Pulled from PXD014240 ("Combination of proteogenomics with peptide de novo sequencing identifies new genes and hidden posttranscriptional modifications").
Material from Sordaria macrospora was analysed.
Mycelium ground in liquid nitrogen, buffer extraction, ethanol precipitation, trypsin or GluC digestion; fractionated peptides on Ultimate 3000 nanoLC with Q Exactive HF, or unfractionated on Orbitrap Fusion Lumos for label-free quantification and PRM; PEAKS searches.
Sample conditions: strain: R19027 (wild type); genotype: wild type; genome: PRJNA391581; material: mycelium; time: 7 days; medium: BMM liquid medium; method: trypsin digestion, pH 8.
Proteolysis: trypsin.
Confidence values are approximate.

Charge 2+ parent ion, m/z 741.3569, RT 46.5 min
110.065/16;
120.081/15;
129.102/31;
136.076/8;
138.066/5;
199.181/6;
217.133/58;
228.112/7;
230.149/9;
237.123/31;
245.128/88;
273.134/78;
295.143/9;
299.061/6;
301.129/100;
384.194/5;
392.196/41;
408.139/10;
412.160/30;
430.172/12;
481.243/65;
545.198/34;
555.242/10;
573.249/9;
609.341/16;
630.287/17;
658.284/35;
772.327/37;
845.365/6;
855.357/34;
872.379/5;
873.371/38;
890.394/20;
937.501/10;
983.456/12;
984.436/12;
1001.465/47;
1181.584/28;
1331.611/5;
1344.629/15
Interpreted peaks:
120.081,imm. F
136.076,imm. Y
217.133,int. PF-28
230.149,int. TK
237.123,y2
245.128,int. PF
273.134,a2
295.143,int. FF
301.129,b2
384.194,y3
392.196,int. PFF
408.139,int. YED
412.160,b3-18
430.172,b3
481.243,y4
545.198,b4
609.341,y5
630.287,a5
658.284,b5
772.327,b6
855.357,b7-18
873.371,b7
937.501,y8
983.456,b8-18
984.436,b8-17
1001.465,b8
1181.584,y10
1344.629,y11
Putative peptide: HYEDLNTKPFFA (prob. 0.99)
Modifications: none; Chemical formula: C70H96N16O20; Matched intensity: 88%; Backbone bonds with an ion: 10 of 11; From protein: Nucleoside diphosphate kinase (SMACR_04392, A0A8S8ZKY4); Residues: 177-188; Organism: Sordaria macrospora; Neutral mass: 1480.699 Da